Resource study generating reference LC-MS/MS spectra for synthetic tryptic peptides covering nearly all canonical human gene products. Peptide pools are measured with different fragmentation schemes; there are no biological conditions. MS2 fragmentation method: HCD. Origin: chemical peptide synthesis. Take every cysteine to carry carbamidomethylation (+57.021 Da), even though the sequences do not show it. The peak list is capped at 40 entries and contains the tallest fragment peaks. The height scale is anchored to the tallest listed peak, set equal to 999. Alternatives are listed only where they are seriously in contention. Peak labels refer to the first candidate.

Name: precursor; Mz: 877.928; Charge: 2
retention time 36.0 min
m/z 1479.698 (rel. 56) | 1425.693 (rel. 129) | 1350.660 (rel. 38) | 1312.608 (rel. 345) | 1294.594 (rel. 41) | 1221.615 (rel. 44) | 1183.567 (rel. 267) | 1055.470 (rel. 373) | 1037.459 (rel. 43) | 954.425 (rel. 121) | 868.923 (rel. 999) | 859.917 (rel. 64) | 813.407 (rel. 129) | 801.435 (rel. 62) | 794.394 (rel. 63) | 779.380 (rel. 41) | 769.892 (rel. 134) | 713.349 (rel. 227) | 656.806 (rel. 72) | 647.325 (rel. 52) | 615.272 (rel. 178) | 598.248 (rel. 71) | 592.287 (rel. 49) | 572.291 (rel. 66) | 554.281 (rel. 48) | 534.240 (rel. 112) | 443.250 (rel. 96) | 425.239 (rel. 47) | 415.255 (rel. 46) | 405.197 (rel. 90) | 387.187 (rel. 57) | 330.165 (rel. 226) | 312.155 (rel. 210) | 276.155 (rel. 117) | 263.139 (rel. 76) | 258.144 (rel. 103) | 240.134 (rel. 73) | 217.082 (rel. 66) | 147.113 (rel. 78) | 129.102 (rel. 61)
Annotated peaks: 147.113 = y1 | 276.155 = y2 | 405.197 = y3 | 534.240 = y4 | 647.325 = y5 | 794.394 = y6 | 954.425 = y7 | 1055.470 = y8 | 1183.567 = y9 | 592.287 = y9++ | 1312.608 = y10 | 656.806 = y10++ | 1425.693 = y11 | 713.349 = y11++ | 769.892 = y12++ | 813.407 = y13++ | 217.082 = b2 | 330.165 = b3 | 443.250 = b4 | 572.291 = b5 | 801.435 = b7 | 1221.615 = b10 | 1350.660 = b11 | 1479.698 = b12 | 129.102 = y1-H2O | 258.144 = y2-H2O | 387.187 = y3-H2O | 1037.459 = y8-H2O | 1294.594 = y10-H2O | 312.155 = b3-H2O | 425.239 = b4-H2O | 554.281 = b5-H2O | 415.255 = a4 | 868.923 = prec-H2O++
Proposed sequence: ESIIEKTCFLEEEK
Probability correct: 0.99
Share of listed intensity explained: 90%